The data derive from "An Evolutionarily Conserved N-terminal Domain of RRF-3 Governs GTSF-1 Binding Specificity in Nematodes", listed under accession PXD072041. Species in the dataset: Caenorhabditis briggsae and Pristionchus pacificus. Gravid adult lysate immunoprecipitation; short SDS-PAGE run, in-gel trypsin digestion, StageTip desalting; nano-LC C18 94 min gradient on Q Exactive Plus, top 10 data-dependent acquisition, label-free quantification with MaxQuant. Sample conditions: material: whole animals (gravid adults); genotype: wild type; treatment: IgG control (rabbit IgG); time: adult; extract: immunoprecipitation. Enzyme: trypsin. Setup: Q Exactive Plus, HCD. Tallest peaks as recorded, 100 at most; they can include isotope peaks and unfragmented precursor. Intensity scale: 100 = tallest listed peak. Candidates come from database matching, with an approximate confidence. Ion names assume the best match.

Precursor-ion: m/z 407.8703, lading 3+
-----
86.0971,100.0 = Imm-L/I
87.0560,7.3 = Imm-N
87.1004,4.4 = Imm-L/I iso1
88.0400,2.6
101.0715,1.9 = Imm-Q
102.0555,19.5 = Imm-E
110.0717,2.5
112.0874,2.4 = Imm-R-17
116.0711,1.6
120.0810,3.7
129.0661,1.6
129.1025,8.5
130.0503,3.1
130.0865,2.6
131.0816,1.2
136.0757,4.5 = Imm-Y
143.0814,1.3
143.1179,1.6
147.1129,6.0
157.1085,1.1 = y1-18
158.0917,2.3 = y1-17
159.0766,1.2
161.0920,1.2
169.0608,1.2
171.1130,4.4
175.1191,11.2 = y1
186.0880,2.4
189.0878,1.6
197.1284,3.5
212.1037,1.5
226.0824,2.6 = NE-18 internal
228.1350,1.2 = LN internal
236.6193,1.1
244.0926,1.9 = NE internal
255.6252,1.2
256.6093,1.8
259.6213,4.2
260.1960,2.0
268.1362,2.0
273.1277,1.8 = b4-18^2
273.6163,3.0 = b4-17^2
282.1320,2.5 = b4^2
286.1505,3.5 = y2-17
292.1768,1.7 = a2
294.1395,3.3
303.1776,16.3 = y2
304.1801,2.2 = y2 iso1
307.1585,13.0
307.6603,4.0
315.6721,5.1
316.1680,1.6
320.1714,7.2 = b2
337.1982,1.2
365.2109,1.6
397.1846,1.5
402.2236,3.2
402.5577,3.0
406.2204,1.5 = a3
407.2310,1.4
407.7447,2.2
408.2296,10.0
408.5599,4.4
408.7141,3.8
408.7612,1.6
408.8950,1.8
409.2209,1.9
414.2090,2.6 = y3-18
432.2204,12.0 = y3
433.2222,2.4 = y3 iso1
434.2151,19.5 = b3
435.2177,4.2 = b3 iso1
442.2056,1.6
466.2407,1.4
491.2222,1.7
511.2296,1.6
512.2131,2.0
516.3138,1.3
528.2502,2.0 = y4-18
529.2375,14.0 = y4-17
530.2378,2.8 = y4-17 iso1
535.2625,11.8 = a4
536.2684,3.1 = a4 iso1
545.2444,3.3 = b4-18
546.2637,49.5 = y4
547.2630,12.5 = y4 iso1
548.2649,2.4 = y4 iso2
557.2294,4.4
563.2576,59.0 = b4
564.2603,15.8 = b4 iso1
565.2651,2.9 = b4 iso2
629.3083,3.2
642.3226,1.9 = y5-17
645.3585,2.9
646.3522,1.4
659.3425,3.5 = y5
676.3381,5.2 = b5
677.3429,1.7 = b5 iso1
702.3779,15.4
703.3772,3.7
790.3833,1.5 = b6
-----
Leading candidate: RYNELNEQR, probability 0.99
PTMs: none; Mass error: -0.6 ppm; Cleavages seen: 7 of 8; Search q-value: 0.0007; Protein's organism: Pristionchus pacificus; Measured neutral mass: 1220.589 Da; Residues whose order the peaks leave open: R1-Y2